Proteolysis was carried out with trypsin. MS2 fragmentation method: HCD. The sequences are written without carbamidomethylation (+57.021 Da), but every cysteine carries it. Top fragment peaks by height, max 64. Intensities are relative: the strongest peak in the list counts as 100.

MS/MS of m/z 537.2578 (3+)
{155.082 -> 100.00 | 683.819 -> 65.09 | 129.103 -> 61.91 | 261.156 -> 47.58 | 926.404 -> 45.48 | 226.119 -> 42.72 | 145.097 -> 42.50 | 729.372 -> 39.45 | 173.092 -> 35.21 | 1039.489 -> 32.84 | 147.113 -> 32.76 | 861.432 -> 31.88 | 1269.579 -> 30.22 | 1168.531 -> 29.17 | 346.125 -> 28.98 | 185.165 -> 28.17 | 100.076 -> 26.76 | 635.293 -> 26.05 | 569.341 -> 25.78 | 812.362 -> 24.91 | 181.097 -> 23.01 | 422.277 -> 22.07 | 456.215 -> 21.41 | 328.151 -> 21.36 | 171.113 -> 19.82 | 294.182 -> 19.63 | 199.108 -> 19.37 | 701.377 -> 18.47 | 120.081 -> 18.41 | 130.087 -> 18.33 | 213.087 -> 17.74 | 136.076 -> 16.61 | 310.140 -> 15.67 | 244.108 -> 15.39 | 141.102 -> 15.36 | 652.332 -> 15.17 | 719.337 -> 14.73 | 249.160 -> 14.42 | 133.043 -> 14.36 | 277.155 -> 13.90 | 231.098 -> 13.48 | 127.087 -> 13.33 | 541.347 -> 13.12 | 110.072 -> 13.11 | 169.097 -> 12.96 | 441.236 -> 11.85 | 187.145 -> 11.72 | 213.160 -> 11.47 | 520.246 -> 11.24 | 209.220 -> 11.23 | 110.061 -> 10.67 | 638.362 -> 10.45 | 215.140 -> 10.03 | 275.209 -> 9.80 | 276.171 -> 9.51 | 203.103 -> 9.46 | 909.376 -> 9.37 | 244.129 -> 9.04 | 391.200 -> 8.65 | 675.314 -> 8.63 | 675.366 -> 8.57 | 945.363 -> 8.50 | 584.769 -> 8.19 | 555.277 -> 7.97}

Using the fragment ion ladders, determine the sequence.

The 3+ precursor at m/z 537.2578 corresponds to a neutral mass of 1608.752 Da.

y series (read from the C-terminus; start 19.018, water plus a proton):
y1 147.113: +128.095 = K
y2 275.209: +128.096 = K
y3 422.277: +147.068 = F
y5 652.332: +230.055 = maybe D + D
y6 812.362: +160.030 = C(+57.02)
y7 926.404: +114.042 = N
y8 1039.489: +113.085 = L/I
y9 1168.531: +129.042 = E
y10 1269.579: +101.048 = T
Subtract the last y ion from the whole peptide (MH+): 340.18 = a stretch of undetermined residues

b ladder (N-terminus first), start = proton (1.007):
b2 173.092: +172.085 = a gap that fits A + T (order open)
b3 244.129: +71.037 = A

Across the two ladders, b 244.129 to the complement of y 1269.579: 97.06 = P

Putting the steps together: <gap 172.085>APTELNC<gap 230.055>FKK. This is not a full sequence. L stands for leucine or isoleucine, which have the same mass.

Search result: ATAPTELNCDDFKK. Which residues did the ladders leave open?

172.085 = AT (calculated 172.085)
230.055 = DD (calculated 230.054)
Calculated mass 1608.745 Da; observed 1608.752 Da.

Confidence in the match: 0.99
Peak identities: immonium F (120.08) | y1-H2O (129.10) | y1-NH3 (130.09) | immonium C(cam) (133.04) | internal AP-CO (141.10) | a2 (145.10) | y1 (147.11) | b2-H2O (155.08) | internal AP (169.10) | internal PT-CO (171.11) | b2 (173.09) | internal PT-H2O (181.10) | internal PT (199.11) | internal TE-CO (203.10) | internal TE-H2O (213.09) | b3-H2O (226.12) | internal TE (231.10) | b3 (244.13) | y2 (275.21) | internal FK (276.17) | internal PTE-H2O (310.14) | internal PTE (328.15) | internal DFK (391.20) | y3 (422.28) | internal PTEL (441.24) | y11+++ (456.22) | y8++ (520.25) | internal PTELN (555.28) | y9++ (584.77) | y10++ (635.29) | y5 (652.33) | y11++ (683.82) | y12++ (719.34) | y6 (812.36) | y7-NH3 (909.38) | y7 (926.40) | y8 (1039.49) | y9 (1168.53) | y10 (1269.58)